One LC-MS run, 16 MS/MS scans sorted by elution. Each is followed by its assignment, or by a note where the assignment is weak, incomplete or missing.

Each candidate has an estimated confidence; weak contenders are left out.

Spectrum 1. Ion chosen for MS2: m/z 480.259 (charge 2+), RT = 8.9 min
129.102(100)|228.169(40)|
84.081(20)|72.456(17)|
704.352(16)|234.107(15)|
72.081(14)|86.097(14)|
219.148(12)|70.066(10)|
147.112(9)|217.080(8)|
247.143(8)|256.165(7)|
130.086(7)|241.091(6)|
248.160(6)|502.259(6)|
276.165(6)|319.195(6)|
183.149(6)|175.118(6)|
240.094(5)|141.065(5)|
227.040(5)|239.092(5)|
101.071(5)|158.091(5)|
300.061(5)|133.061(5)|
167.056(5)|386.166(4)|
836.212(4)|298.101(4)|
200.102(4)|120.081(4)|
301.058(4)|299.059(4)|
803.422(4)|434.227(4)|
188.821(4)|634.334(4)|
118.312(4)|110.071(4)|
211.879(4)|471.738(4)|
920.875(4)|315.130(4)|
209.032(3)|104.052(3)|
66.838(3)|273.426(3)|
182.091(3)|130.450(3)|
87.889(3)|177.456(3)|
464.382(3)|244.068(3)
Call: not identified

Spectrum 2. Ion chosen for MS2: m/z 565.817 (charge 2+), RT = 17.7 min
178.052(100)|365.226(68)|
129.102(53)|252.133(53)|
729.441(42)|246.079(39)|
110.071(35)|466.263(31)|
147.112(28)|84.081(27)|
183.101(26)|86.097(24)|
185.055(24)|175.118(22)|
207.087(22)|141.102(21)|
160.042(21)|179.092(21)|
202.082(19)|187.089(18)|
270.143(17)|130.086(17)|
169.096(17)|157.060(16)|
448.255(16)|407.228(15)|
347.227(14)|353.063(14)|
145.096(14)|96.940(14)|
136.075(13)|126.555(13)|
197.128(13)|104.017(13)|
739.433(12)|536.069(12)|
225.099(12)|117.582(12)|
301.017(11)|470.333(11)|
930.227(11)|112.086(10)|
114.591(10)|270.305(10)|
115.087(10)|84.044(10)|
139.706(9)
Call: unknown

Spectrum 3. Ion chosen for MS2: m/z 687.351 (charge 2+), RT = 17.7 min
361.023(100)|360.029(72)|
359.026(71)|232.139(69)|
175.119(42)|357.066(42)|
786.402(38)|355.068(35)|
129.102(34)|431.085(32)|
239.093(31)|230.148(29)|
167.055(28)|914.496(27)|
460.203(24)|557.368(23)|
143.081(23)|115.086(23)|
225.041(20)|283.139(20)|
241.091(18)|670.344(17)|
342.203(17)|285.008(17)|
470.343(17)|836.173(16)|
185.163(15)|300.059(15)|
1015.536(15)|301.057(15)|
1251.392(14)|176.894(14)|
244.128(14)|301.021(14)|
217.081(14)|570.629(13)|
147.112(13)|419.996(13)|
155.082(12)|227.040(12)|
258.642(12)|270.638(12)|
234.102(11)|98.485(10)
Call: none found

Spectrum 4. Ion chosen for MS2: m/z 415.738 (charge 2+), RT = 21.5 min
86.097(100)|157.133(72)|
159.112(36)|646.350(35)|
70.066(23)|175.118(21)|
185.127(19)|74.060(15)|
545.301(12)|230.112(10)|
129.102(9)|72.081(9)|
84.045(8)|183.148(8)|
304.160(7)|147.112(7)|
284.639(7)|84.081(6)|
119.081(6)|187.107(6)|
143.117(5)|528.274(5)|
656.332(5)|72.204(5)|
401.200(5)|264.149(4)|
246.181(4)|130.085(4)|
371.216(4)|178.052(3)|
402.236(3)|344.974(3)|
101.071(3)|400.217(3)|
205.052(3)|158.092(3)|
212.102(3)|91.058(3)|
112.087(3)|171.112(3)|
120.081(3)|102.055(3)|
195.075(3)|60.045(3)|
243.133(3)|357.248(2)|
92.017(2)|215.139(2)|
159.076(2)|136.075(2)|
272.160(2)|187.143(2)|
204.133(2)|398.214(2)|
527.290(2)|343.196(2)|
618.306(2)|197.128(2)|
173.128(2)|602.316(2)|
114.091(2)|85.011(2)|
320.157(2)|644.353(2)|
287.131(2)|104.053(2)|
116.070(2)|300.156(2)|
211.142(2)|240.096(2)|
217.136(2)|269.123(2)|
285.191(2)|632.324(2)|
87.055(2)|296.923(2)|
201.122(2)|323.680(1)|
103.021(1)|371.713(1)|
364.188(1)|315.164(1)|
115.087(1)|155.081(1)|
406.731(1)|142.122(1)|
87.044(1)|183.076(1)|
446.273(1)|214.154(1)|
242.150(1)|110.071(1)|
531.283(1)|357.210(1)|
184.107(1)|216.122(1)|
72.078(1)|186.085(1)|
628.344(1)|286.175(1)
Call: not identified

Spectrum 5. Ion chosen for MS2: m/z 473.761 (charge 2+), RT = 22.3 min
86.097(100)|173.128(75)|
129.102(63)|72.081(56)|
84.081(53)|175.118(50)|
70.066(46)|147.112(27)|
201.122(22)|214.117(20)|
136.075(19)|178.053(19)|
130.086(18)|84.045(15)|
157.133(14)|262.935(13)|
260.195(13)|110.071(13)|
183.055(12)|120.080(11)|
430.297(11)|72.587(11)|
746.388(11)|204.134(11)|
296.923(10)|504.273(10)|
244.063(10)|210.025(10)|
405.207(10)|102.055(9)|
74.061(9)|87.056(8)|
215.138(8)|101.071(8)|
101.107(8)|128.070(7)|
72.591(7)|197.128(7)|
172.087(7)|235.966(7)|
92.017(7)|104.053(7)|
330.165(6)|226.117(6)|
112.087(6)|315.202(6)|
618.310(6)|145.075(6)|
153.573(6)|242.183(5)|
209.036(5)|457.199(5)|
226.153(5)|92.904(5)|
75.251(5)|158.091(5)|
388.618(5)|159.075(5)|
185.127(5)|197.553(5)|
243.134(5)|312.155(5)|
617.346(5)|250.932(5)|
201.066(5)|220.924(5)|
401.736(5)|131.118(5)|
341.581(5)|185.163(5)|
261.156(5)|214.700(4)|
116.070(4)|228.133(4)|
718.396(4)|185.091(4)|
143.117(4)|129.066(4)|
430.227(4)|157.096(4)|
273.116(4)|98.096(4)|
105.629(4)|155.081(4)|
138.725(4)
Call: SIEIVGSNK
Estimated confidence: leaning
Competing matches: none
Fragment matches: 72.081 V immonium, 84.045 E-H2O immonium, 84.081 K-NH3 immonium, 86.097 L/I immonium, 87.056 N immonium, 101.107 K immonium, 102.055 E immonium, 129.102 y1-H2O, 130.086 y1-NH3, 147.112 y1, 173.128 a2, 201.122 b2, 261.156 y2, 312.155 b3-H2O, 330.165 b3, 405.207 y4, 504.273 y5

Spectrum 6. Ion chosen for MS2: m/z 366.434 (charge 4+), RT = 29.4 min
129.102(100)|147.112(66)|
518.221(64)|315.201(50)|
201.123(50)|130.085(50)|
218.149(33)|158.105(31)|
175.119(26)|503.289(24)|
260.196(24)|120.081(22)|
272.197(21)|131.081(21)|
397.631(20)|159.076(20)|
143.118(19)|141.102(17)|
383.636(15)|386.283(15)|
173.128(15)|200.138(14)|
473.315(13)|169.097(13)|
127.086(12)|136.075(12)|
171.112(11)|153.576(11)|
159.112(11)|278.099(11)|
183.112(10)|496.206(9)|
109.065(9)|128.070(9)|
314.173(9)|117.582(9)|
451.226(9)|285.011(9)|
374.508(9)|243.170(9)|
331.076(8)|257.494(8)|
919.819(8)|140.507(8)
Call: unidentified

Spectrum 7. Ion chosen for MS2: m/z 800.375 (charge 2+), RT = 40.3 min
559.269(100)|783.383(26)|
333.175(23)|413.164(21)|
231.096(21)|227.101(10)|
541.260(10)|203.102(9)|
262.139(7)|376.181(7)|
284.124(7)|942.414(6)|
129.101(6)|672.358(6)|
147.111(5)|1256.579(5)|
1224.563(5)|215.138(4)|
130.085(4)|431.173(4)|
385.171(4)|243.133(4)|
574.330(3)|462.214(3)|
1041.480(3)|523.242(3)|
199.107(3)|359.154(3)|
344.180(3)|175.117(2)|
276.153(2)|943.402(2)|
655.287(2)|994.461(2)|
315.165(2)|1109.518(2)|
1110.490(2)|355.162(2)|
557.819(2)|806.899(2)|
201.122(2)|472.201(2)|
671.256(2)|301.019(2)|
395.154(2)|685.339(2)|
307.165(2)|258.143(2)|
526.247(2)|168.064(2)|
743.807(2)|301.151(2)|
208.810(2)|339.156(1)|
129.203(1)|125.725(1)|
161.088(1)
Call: not identified

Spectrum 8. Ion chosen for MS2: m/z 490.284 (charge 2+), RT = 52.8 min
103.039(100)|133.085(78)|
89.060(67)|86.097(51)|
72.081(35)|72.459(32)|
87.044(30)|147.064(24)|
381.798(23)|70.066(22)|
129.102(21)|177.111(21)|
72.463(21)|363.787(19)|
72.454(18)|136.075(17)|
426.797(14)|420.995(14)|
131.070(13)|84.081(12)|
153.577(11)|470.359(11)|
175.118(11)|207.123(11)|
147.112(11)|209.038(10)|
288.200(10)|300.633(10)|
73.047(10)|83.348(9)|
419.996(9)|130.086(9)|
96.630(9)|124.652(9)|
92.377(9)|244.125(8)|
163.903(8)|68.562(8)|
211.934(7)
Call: unassigned

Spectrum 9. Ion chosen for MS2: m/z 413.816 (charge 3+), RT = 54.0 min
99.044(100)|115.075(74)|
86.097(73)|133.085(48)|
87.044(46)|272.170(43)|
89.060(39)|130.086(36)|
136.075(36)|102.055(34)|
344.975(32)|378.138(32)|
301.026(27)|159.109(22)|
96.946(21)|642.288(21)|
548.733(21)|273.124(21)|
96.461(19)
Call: no peptide assigned

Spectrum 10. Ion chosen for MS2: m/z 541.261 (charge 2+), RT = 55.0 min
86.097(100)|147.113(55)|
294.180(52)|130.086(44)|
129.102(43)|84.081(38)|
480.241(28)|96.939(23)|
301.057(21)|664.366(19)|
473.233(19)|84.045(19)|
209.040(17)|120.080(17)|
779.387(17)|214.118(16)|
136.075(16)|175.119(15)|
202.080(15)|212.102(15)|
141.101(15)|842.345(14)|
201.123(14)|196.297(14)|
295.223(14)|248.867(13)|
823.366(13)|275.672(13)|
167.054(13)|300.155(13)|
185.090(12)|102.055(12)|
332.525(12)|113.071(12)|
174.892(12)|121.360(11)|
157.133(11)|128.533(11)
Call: no reliable match

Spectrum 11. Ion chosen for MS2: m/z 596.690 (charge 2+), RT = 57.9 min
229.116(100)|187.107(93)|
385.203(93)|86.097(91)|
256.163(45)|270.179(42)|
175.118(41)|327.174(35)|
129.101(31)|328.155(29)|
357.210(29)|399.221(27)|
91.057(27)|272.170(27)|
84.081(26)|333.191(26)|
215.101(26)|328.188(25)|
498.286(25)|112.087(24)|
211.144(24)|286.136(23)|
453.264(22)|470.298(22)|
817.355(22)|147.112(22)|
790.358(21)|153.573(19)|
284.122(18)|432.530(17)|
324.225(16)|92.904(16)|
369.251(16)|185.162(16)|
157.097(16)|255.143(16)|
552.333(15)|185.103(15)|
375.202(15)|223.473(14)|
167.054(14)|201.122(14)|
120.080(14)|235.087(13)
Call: unknown

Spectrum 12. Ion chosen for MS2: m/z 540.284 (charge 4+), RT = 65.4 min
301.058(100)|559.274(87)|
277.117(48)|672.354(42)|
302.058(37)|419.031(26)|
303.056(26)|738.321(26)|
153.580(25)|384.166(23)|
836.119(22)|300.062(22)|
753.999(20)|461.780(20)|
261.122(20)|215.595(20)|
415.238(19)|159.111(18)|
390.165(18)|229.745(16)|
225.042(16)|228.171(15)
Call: none found

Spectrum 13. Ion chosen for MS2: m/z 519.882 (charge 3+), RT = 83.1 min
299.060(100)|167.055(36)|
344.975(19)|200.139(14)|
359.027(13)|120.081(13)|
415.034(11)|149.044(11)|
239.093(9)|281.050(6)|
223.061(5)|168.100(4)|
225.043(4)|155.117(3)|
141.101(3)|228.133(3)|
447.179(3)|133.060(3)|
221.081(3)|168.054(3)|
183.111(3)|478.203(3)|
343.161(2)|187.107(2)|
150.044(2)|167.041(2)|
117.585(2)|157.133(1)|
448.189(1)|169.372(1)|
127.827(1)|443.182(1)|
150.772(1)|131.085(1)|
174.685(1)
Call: none found

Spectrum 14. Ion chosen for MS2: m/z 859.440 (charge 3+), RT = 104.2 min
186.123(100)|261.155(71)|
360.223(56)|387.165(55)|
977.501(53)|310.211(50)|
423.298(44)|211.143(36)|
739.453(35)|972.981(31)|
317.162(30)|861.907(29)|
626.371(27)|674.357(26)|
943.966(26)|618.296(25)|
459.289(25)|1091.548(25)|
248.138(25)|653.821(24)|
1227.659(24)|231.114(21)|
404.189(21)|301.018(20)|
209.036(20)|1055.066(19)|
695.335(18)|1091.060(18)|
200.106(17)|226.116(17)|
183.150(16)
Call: no reliable match

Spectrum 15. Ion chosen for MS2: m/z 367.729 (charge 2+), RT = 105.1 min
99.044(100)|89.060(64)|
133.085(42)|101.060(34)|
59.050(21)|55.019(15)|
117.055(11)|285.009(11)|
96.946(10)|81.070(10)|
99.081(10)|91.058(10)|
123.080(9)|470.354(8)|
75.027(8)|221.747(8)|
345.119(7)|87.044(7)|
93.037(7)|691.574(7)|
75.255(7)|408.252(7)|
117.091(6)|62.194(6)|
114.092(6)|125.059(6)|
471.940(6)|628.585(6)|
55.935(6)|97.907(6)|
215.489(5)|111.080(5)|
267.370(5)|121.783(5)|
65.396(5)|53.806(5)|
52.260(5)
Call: unknown

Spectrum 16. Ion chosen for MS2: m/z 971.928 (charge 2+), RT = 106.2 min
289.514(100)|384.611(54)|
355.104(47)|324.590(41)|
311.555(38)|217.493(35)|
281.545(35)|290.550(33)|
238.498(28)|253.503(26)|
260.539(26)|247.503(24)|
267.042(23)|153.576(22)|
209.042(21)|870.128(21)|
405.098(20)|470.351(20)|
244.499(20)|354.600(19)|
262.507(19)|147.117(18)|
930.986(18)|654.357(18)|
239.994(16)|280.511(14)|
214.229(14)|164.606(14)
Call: no confident match

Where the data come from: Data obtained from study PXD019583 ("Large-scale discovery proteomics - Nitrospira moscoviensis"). Material from Nitrospira moscoviensis was analysed. Sample details: run type: fraction series; strain: M-1; genome: NZ_CP011801.1; material: cells; medium: NOB mineral salts medium with nitrite; setting: membrane bioreactor, steady state; extract: soluble protein fraction, high pH reversed-phase fractionated; fraction: high pH fraction 2. Cleavage enzyme: trypsin. The experiment used Q Exactive as its mass spectrometer.